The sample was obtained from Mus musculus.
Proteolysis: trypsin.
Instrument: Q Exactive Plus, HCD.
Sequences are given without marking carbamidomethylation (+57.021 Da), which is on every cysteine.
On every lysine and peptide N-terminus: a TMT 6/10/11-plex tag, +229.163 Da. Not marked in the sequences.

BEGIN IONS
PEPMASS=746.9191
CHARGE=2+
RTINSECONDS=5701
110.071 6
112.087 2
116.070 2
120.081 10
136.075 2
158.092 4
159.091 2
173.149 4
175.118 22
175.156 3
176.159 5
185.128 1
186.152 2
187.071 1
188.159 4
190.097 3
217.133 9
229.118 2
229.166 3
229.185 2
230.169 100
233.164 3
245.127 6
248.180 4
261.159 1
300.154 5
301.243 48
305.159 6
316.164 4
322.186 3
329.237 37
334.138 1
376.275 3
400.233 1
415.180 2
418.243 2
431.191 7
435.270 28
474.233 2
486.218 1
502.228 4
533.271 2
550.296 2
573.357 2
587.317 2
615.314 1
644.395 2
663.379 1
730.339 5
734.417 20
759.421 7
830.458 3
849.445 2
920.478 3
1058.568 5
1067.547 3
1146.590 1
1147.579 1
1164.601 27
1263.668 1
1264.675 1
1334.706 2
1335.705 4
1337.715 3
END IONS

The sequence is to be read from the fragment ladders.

Precursor neutral mass is 1491.824 Da (m/z 746.9191, charge state 2+).

Take water plus a proton (19.018) as the start and read the y series from the C-terminus:
y1 175.118: +156.100 = R
y2 322.186: +147.068 = F
y3 435.270: +113.084 = L/I
y4 550.296: +115.026 = D
y5 663.379: +113.083 = L/I
y6 734.417: +71.038 = A
y7 849.445: +115.028 = D
y8 920.478: +71.033 = A
y9 1067.547: +147.069 = F
y10 1164.601: +97.054 = P
Subtracting the last y ion from MH+: 328.23 = V with the terminal +229.16

Series: b; read from: N-terminus; start: a proton (1.007):
b1 329.237: +328.230 = V with the terminal +229.16
b3 573.357: +244.120 = a mass that would fit F + P, or L/I + M
b4 644.395: +71.038 = A
b5 759.421: +115.026 = D
b6 830.458: +71.037 = A
b8 1058.568: +228.110 = a mass that would fit D + L/I, or E + V, or M + P
Interval from the last b ion to the full peptide (MH+ less H2O): 416.25 = a gap, not read here

Peptide matched to the spectrum: VPFADALDLFR, computed mass 1491.829 Da. The ladders do not distinguish L from I.

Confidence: 0.99
Fragment ions:
whole tag 230.169
a1 301.243
b1 329.237
y3 435.270
y10 1164.601
y1 175.118
y6 734.417
immonium F 120.081
internal-PF-CO 217.133
b5 759.421
internal-PFAD 431.191
internal-PF 245.127
y2-NH3 305.159
internal-DAL 300.154
b8 1058.568
y1-NH3 158.092
internal-PFADA 502.228
internal-PFA 316.164
y8 920.478
y2 322.186
internal-LF-CO 233.164
b6 830.458
y9 1067.547
y4 550.296
b3 573.357
y7 849.445
b4 644.395
immonium R-NH3 112.087
y3-NH3 418.243
internal-DALD 415.180
internal-LD 229.118
y4-NH3 533.271
internal-LF 261.159
y10-NH3 1147.579
internal-AD 187.071
y5 663.379
internal-PFADAL 615.314
internal-AL 185.128
internal-FAD 334.138
y10-H2O 1146.590